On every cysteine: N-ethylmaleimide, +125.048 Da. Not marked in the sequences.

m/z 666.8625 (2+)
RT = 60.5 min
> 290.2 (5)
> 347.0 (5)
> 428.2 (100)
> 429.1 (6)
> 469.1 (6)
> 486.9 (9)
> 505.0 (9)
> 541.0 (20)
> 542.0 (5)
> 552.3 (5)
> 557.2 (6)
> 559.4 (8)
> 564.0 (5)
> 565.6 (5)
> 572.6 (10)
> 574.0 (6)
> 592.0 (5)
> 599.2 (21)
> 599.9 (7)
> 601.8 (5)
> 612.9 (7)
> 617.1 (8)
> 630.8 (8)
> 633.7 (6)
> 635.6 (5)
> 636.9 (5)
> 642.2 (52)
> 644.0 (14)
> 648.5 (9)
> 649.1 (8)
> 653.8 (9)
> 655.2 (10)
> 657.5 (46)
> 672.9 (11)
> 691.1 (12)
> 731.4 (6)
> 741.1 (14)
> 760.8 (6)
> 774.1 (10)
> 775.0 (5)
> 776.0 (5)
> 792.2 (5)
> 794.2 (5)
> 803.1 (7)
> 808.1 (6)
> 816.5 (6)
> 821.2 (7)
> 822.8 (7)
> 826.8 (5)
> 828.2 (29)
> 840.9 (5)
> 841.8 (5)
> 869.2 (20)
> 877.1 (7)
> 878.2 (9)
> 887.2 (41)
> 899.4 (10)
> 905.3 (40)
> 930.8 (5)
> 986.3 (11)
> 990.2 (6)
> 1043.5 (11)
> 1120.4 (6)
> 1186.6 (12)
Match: GMTGSASVTIPALK
Estimated confidence: confident
Modifications: none | Formula: C57H101N15O19S | Monoisotopic mass: 1331.7119 Da | Mass error: -1.1 ppm | Matched intensity: 62% | Bond coverage: 10 of 13 | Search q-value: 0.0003
Fragment annotation:
- 347.0: b4
- 428.2: y4
- 429.1: y4 M+1
- 486.9: b6-18
- 505.0: b6
- 541.0: y5
- 542.0: y5 M+1
- 572.6: y12(2+)
- 574.0: b7-18
- 592.0: b7
- 642.2: y6
- 657.5: parent-18(2+)
- 691.1: b8
- 741.1: y7
- 774.1: b9-18
- 775.0: b9-18 M+1
- 792.2: b9
- 828.2: y8
- 887.2: b10-18
- 899.4: y9
- 905.3: b10
- 986.3: y10
- 1043.5: y11
- 1186.6: b13

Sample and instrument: Protease for the digest: trypsin. Fragmentation by CID; spectra measured on Orbitrap Fusion Lumos. MS2 resolution: low (0.5 m/z tolerance).